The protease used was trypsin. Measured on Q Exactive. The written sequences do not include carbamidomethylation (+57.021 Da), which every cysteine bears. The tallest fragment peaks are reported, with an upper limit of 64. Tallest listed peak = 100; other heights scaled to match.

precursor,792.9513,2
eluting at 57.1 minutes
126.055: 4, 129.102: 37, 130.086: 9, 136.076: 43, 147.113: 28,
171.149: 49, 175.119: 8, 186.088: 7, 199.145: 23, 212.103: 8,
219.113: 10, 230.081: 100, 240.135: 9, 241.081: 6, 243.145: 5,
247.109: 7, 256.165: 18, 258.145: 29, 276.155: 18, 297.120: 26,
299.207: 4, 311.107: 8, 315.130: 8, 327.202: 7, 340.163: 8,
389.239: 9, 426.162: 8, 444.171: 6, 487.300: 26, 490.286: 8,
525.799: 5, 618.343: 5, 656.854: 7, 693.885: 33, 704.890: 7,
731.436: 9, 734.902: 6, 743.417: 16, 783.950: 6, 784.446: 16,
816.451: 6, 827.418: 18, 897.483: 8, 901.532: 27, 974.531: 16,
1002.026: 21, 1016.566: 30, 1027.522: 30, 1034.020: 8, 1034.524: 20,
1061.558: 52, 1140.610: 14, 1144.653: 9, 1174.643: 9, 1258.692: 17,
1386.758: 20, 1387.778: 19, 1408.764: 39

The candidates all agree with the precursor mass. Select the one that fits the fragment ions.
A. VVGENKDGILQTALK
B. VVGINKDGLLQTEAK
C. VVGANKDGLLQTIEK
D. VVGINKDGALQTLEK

Which one? C, VVGANKDGLLQTIEK.

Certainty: almost certain
Matched peaks: 129.102 y1-18, 130.086 y1-17, 147.113 y1, 171.149 a2, 199.145 b2, 256.165 b3, 258.145 y2-18, 276.155 y2, 299.207 a4, 327.202 b4, 389.239 y3, 490.286 y4, 618.343 y5, 656.854 y12-17(2+), 693.885 y13(2+), 731.436 y6, 734.902 y14-17(2+), 743.417 y14(2+), 783.950 precursor-18(2+), 784.446 precursor-17(2+), 901.532 y8, 1016.566 y9, 1144.653 y10, 1258.692 y11, 1386.758 y13
Apparently also in the isolation window: YM[Oxidation]PNQAM[Oxidation]TPHISGTTIDAQLR (3+, m/z 793.05): 175.119 y1, 311.107 b2, 487.300 y4, 974.531 y9, 1061.558 y10, 1174.643 y11